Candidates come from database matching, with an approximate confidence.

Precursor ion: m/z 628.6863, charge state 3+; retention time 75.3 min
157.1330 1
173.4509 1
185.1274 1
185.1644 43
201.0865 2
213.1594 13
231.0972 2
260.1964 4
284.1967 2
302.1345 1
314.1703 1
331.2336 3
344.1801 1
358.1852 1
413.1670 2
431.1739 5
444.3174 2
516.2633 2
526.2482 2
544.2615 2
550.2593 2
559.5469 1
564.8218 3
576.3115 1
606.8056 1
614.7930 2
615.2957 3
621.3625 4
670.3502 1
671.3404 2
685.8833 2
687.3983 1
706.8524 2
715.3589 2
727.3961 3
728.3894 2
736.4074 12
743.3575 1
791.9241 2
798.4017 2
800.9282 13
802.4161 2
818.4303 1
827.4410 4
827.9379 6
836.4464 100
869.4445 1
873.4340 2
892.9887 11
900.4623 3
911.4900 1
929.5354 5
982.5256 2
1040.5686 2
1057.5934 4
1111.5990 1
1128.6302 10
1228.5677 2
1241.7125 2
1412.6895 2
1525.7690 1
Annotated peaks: 260.1964 y2; 331.2336 y3; 444.3174 y4; 687.3983 y6; 929.5354 y8; 1057.5934 y9; 1128.6302 y10; 564.8218 y10++; 1241.7125 y11; 621.3625 y11++; 685.8833 y12++; 736.4074 y13++; 800.9282 y14++; 836.4464 y15++; 892.9887 y16++; 213.1594 b2; 284.1967 b3; 827.4410 b8; 1040.5686 y9-NH3; 1111.5990 y10-NH3; 727.3961 y13-H2O++; 791.9241 y14-H2O++; 827.9379 y15-NH3++; 185.1644 a2; 157.1330 internal-IA-CO; 185.1274 internal-IA; 201.0865 internal-AE; 231.0972 internal-ET; 302.1345 internal-AET; 314.1703 internal-IAE; 344.1801 internal-TEI; 431.1739 internal-AETE
Proposed peptide: VIAETEIAQKNNELAIK
Assignment confidence: near certain, 99%
PTMs: none; Elemental formula: C82H142N22O28; Matched intensity: 84%; Cleavages seen: 13 of 16; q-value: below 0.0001; Precursor neutral mass: 1883.037 Da; Residues the ladder does not order: K10-N11, N12-E13, I16-K17

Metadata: The sample: material: cell lysate; treatment: vehicle (DMSO); time: 4 h. The proteins had been digested by trypsin. Measurements were performed with Orbitrap Fusion as the instrument.